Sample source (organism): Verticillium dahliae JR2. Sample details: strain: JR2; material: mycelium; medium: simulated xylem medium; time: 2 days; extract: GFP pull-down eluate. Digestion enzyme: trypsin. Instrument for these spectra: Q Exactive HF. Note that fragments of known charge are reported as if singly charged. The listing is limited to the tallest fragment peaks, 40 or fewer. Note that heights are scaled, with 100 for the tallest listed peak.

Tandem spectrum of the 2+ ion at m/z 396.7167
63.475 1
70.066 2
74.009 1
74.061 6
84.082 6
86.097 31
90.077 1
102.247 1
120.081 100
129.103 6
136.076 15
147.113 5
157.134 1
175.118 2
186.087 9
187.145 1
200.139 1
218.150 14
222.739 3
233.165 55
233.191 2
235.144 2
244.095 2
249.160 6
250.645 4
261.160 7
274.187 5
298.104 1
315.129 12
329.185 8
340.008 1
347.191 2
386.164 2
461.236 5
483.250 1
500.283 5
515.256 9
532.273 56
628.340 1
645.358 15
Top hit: FLANEAK
Chance of being right: 0.99
Alternative assignments: none in contention
Precursor mass error: +1.4 ppm
Share of listed intensity explained: 82%
Precursor neutral mass: 791.419 Da
Identified fragments: 84.08 [imm K-NH3], 86.10 [imm L/I], 120.08 [imm F], 129.10 [y1-H2O], 147.11 [y1], 186.09 [int. AN], 200.14 [y2-H2O], 218.15 [y2], 233.17 [a2], 244.10 [int. NE], 261.16 [b2], 315.13 [int. ANE], 329.19 [y3-H2O], 347.19 [y3], 386.16 [int. ANEA], 461.24 [y4], 532.27 [y5], 645.36 [y6]